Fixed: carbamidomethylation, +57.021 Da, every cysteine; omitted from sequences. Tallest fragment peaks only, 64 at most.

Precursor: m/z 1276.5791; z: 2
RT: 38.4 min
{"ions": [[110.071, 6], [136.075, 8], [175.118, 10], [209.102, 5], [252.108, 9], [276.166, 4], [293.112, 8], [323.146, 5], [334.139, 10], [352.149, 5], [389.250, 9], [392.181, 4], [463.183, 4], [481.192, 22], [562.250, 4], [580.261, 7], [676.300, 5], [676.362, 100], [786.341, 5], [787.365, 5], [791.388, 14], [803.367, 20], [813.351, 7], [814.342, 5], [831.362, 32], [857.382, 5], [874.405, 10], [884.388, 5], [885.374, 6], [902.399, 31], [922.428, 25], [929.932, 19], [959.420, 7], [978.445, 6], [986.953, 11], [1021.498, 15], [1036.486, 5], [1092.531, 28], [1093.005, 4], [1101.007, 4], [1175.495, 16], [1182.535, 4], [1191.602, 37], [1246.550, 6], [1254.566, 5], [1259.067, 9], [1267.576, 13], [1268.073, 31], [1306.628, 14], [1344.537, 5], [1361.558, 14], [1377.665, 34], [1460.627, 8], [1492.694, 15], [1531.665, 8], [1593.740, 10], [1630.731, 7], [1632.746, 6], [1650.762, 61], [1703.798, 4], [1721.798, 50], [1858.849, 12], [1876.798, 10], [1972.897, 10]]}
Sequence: ASYEVNHTGTDADVAVMDGTELTR [0.99]
Chemical formula: C105H166N30O42S | Theoretical neutral mass: 2551.1497 Da | Precursor mass error: -2.4 ppm | Taxon: Prevotella intermedia | Neutral mass: 2551.144 Da | Residues the ladder does not order: A1-T8, G19-E21
Annotated peaks:
| m/z | ion |
|---|---|
| 110.071 | imm H |
| 136.075 | imm Y |
| 175.118 | y1 |
| 252.108 | int(NH) |
| 276.166 | y2 |
| 293.112 | int(YE) |
| 389.250 | y3 |
| 392.181 | int(YEV) |
| 676.362 | y6 |
| 791.388 | y7 |
| 874.405 | a8 |
| 884.388 | b8-H2O |
| 885.374 | b8-NH3 |
| 902.399 | b8 |
| 922.428 | y8 |
| 959.420 | b9 |
| 1021.498 | y9 |
| 1092.531 | y10 |
| 1175.495 | b11 |
| 1191.602 | y11 |
| 1267.576 | precursor-H2O++ |
| 1268.073 | precursor-NH3++ |
| 1306.628 | y12 |
| 1344.537 | b13-NH3 |
| 1361.558 | b13 |
| 1377.665 | y13 |
| 1460.627 | b14 |
| 1492.694 | y14 |
| 1531.665 | b15 |
| 1593.740 | y15 |
| 1630.731 | b16 |
| 1632.746 | y16-H2O |
| 1650.762 | y16 |
| 1876.798 | b18 |

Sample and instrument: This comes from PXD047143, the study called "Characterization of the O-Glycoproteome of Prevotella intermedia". This sample is of Prevotella intermedia ATCC 25611 = DSM 20706 origin. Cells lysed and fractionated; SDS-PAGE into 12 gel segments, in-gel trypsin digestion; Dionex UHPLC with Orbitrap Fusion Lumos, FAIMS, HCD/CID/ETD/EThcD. Sample conditions: strain: ATCC 25611. Peptides were generated by digestion with trypsin. Measured on Orbitrap Fusion Lumos.